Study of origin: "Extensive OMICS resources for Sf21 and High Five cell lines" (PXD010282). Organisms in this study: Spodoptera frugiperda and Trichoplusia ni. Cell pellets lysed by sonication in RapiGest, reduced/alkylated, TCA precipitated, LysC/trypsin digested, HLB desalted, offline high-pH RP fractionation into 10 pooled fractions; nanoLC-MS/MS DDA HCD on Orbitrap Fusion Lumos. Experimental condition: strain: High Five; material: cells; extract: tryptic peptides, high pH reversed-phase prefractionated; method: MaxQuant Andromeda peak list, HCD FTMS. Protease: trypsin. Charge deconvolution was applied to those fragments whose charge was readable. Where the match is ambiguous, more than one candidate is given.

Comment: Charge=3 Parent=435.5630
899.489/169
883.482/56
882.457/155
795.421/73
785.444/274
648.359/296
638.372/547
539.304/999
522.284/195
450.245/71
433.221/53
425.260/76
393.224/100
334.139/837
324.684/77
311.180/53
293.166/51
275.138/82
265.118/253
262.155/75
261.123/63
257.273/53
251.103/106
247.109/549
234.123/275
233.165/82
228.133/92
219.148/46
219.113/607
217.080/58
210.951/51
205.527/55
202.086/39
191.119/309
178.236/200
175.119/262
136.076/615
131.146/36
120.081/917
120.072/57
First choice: EYLNFVNHIR
P(correct): 99%
Modifications: none
Chemical formula: C60H89N17O16
Error: -0.1 ppm
Intensity explained: 51%
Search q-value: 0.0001
Source protein: Uncharacterized protein LOC113492017 isoform X1 (LOC113492017, A0A7E5V9X3)
Residues: 169-178
Protein's organism: Trichoplusia ni
Observed mass: 1303.667 Da
Order not shown by the fragments: E1-L3, H8-I9
Annotation: y1 (175.119); y3 (425.260); y4 (539.304); y5 (638.372); y6 (785.444); y6(2+) (393.224); y7 (899.489); y7(2+) (450.245); y5-NH3(2+) (311.180); y7-NH3 (882.457); a2 (265.118); int(LN) (228.133); Imm-F (120.081); Imm-Y (136.076)